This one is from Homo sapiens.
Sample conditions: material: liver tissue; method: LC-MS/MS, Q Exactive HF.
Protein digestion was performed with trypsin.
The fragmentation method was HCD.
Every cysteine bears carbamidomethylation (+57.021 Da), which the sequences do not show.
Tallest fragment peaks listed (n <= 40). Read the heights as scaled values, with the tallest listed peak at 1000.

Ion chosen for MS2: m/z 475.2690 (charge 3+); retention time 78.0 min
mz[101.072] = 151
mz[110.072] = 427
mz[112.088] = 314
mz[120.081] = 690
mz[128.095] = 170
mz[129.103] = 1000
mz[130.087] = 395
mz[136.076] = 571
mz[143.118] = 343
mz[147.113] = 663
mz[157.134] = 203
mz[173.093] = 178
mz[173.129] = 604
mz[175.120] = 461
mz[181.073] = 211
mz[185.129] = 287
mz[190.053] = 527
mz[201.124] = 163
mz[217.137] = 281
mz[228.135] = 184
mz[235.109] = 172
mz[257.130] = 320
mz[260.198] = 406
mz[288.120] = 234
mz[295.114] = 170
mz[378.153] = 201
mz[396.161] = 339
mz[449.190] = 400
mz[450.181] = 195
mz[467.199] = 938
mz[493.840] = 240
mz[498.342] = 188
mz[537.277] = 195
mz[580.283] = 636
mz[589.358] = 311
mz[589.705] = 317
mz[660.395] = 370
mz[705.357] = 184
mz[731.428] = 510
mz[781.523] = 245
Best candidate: (carb)-HNTALLAATDLLK
Est. probability: 99%
Mods: carbamylation on the N-terminus; Monoisotopic mass: 1422.7831 Da; Precursor error: +1.5 ppm; Cleavages seen: 10 of 12; Organism: Homo sapiens; Neutral mass: 1422.785 Da; Residues whose order the peaks leave open: T9-L11
Peak identities: H immonium (110.072), y1-H2O (129.103), y1-NH3 (130.087), y1 (147.113), AL-CO internal (157.134), TA internal (173.093), b1 (181.073), AL internal (185.129), y2 (260.198), ATD internal (288.120), b2 (295.114), b3-H2O (378.153), b3 (396.161), b4-H2O (449.190), b4-NH3 (450.181), b4 (467.199), b5 (580.283), y5 (589.358), y6 (660.395), y7 (731.428)